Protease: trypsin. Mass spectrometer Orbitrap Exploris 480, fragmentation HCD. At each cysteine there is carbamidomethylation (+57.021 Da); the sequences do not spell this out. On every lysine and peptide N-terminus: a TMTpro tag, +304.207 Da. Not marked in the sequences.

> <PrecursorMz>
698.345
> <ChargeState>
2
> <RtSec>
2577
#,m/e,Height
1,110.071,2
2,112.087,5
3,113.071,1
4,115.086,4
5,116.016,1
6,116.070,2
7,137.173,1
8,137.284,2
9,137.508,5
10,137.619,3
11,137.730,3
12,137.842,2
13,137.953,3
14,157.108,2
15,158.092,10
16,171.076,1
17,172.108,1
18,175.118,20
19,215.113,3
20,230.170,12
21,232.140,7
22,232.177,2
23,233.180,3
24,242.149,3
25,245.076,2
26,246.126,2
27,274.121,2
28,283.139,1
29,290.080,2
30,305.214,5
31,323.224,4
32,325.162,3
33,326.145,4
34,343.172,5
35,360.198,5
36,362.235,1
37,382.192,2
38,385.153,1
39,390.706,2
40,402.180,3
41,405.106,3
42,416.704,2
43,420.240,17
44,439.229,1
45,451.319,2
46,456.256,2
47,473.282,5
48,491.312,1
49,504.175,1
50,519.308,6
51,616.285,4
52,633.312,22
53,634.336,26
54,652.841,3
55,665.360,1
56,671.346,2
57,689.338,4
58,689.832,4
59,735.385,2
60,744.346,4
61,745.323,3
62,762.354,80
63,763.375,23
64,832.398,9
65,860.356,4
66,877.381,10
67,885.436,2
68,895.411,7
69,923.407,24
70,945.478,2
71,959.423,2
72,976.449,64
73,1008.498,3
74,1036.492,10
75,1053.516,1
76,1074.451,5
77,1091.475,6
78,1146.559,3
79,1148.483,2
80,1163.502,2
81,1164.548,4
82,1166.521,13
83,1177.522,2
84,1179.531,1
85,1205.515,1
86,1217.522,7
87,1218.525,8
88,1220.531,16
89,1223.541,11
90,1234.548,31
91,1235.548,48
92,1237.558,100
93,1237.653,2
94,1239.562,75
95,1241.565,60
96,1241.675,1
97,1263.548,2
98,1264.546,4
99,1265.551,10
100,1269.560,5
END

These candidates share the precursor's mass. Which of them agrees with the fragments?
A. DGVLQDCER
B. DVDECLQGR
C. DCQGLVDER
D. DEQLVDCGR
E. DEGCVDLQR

DVDECLQGR, listed as B.

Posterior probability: 0.99
Labelled peaks: 175.118 y1 | 232.140 y2 | 360.198 y3 | 473.282 y4 | 633.312 y5 | 762.354 y6 | 877.381 y7 | 976.449 y8 | 420.240 b1 | 519.308 b2 | 634.336 b3 | 763.375 b4 | 923.407 b5 | 1036.492 b6 | 1164.548 b7 | 157.108 y1-18 | 158.092 y1-17 | 215.113 y2-17 | 343.172 y3-17 | 456.256 y4-17 | 616.285 y5-17 | 744.346 y6-18 | 745.323 y6-17 | 860.356 y7-17 | 959.423 y8-17 | 491.312 a2 | 735.385 a4 | 895.411 a5 | 1008.498 a6 | 689.338 precursor-18(2+) | 689.832 precursor-17(2+) | 242.149 internal LQ | 245.076 internal DE | 246.126 internal CL-28 | 274.121 internal CL | 290.080 internal EC | 402.180 internal CLQ | 405.106 internal DEC | 504.175 internal VDEC | 112.087 R-17 immonium | 305.214 cleaved tag